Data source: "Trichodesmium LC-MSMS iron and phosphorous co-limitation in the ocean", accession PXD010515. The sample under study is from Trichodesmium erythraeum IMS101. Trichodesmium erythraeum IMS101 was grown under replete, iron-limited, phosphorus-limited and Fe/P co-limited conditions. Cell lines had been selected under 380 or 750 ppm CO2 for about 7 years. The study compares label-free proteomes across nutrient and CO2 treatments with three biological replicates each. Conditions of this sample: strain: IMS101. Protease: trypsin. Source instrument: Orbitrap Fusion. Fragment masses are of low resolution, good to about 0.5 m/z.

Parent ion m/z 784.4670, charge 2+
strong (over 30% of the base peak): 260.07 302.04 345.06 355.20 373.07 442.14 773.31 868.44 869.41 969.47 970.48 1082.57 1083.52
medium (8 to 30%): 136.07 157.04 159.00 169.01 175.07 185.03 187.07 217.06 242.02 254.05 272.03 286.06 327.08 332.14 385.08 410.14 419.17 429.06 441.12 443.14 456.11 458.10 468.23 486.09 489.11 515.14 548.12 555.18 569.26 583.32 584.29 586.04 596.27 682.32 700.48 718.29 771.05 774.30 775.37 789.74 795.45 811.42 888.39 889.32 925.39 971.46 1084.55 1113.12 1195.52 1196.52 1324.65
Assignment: LMGALLTGEVVVLPR 99%
Modified residues: none
Theoretical neutral mass: 1566.9167 Da
Intensity explained: 50%
Bonds covered: 11 of 14
Measured neutral mass: 1566.919 Da
Explained peaks:
175.07,y1 +R
272.03,y2 +P
385.08,y3 +L
583.32,y5 +VV
682.32,y6 +V
811.42,y7 +E
868.44,y8 +G
969.47,y9 +T
1082.57,y10 +L
1195.52,y11 +L
302.04,b3 +LMG
373.07,b4 +A
486.09,b5 +L
157.04,y1-18
254.05,y2-18
355.20,b4-18
468.23,b5-18
217.06,a2
345.06,a4
458.10,a5
869.41,y8+i
970.48,y9+i
1083.52,y10+i